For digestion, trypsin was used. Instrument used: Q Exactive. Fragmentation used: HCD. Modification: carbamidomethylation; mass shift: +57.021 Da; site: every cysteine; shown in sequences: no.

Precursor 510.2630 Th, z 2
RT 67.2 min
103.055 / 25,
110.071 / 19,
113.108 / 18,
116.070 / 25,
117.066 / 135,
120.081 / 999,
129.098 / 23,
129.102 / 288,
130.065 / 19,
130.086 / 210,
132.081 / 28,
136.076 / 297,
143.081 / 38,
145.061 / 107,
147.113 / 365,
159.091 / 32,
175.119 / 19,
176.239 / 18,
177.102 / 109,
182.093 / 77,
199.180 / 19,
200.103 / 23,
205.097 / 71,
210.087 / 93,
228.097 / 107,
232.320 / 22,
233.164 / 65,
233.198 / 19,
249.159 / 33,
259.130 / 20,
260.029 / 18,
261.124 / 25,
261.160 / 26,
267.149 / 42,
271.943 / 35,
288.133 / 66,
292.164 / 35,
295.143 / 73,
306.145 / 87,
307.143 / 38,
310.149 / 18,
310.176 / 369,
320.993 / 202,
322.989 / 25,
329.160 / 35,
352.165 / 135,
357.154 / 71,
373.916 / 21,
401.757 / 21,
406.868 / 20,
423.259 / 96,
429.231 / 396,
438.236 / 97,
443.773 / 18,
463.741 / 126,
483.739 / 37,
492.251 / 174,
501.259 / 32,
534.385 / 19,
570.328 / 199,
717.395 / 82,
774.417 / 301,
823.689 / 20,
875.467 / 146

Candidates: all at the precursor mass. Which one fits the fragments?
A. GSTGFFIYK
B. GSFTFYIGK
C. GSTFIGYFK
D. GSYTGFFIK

It is A, GSTGFFIYK. How many b and y ions does each candidate match? 9 for A, 4 for B, 5 for C and 4 for D.

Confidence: 0.99
Ion assignments:
Imm-F: 120.081
y7-H2O++: 429.231
y2: 310.176
y1: 147.113
y6: 774.417
Imm-Y: 136.076
y1-H2O: 129.102
y1-NH3: 130.086
y4: 570.328
y7: 875.467
int GFF: 352.165
a2: 117.066
int GF-CO: 177.102
b2: 145.061
b3-H2O: 228.097
y7++: 438.236
y3: 423.259
int TGF: 306.145
y5: 717.395
int FF: 295.143
int GF: 205.097
int TGF-H2O: 288.133
int FI-CO: 233.164
int FF-CO: 267.149
y2-H2O: 292.164
p-H2O++: 501.259
int FI: 261.160